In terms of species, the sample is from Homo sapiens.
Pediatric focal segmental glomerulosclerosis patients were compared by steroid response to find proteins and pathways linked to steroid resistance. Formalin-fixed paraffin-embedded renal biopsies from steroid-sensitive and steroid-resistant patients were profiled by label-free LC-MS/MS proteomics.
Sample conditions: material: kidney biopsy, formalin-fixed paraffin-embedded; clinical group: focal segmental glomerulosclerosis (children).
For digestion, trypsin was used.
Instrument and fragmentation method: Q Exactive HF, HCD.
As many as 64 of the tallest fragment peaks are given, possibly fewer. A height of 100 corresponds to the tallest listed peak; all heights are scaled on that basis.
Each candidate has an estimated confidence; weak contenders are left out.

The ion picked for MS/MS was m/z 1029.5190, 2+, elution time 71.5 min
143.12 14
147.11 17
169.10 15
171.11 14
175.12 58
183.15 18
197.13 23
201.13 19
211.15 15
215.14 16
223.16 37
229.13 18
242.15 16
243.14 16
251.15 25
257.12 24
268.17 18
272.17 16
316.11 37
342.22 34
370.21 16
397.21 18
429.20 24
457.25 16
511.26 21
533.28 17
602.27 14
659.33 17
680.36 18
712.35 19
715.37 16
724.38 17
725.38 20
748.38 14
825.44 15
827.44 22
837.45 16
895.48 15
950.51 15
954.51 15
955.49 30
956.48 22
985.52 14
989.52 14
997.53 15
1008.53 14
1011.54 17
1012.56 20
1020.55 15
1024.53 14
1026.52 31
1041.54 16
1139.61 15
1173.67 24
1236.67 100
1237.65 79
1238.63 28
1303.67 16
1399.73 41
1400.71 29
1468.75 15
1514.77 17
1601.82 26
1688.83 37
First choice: GAAGLSSDYPLAQFFTWAR
Certainty: 99%
Modifications: none
Molecular formula: C96H136N24O27
Monoisotopic mass: 2057.0007 Da
Share of listed intensity explained: 40%
Bond coverage: 13 of 18
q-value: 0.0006
Organism: Homo sapiens
Specificity: one end was not made by the enzyme
Order taken from the database: G1-G4, T16-A18
What each peak is: y10+ at 1236.67, y1+ at 175.12, y11+ at 1399.73, y14+ at 1688.83, a5+ at 342.22, y8+ at 1026.52, y7+ at 955.49, y13+ at 1601.82, b4+ at 257.12, y17-H2O++ at 956.48, y6+ at 827.44, y5+ at 680.36, y2-NH3+ at 229.13, y12+ at 1514.77, y4+ at 533.28, b6+ at 457.25, b5+ at 370.21, AGL internal at 242.15, y9+ at 1139.61, y8-H2O+ at 1008.53